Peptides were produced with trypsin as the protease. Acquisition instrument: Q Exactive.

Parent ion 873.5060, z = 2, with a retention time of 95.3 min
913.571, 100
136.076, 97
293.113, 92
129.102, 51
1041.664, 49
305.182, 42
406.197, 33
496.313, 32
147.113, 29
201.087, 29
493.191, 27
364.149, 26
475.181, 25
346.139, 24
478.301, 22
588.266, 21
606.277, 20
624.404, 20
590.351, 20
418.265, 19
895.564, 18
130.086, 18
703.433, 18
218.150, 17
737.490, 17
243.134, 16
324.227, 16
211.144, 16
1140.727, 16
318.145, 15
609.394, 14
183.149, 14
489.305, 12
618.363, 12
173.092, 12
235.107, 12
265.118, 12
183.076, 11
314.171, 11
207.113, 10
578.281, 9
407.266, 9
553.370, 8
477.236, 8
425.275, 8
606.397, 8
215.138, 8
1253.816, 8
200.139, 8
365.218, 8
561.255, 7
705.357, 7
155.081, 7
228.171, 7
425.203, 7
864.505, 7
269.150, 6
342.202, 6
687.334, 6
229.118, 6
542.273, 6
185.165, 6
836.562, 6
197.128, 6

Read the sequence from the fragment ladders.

The neutral mass of the precursor (m/z 873.5060, 2+) is 1744.997 Da.

y series read C-terminus first; origin at water plus a proton (19.018):
y1 147.113: +128.095 = K
y2 218.150: +71.037 = A
y3 305.182: +87.032 = S
y4 418.265: +113.083 = L/I
y5 489.305: +71.040 = A
y6 590.351: +101.046 = T
y7 703.433: +113.082 = L/I
y9 913.571: +210.138 = possibly L/I + P (order not shown)
y10 1041.664: +128.093 = K
y11 1140.727: +99.063 = V
y12 1253.816: +113.089 = L/I
Between the last y ion and the whole peptide (MH+): 492.19 = a stretch of undetermined residues

In the b series, reading runs from the N-terminus and begins at a proton (1.007):
b2 201.087: +200.080 = possibly A + E, or C + P (order not shown)
b3 364.149: +163.062 = Y
b4 493.191: +129.042 = E
b5 606.277: +113.086 = L/I

Reading, N- to C-terminus: [200.080 Da]YELVK[210.138 Da]LTALSAK (unresolved stretches are given as masses). Read L as L or I.

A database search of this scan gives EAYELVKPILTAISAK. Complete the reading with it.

EA accounts for the 200.080 gap (calc. 200.080).
PI accounts for the 210.138 gap (calc. 210.137).
The whole peptide comes to 1744.997 Da, against 1744.997 measured.

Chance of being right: 0.99
Peak annotations: {"y(1)": 147.113, "y(2)": 218.150, "y(3)": 305.182, "y(4)": 418.265, "y(5)": 489.305, "y(6)": 590.351, "y(7)": 703.433, "y(9)": 913.571, "y(10)": 1041.664, "y(11)": 1140.727, "y(12)": 1253.816, "b(2)": 201.087, "b(3)": 364.149, "b(4)": 493.191, "b(5)": 606.277, "y(1)-H2O": 129.102, "y(1)-NH3": 130.086, "y(2)-H2O": 200.139, "y(9)-H2O": 895.564, "b(2)-H2O": 183.076, "b(3)-H2O": 346.139, "b(4)-H2O": 475.181, "b(5)-H2O": 588.266, "b(6)-H2O": 687.334, "a(2)": 173.092, "a(5)": 578.281, "precursor-H2O 2+": 864.505, "internal PI-CO": 183.149, "internal LT-H2O": 197.128, "internal AY-CO": 207.113, "internal PI": 211.144, "internal LT": 215.138, "internal VK": 228.171, "internal AY": 235.107, "internal EL": 243.134, "internal YE-CO": 265.118, "internal YE": 293.113, "internal PIL": 324.227, "internal ELV": 342.202, "internal YEL": 406.197, "internal PILT": 425.275, "internal AYEL": 477.236, "internal PILTA": 496.313, "internal PILTAI": 609.394, "imm. Y": 136.076}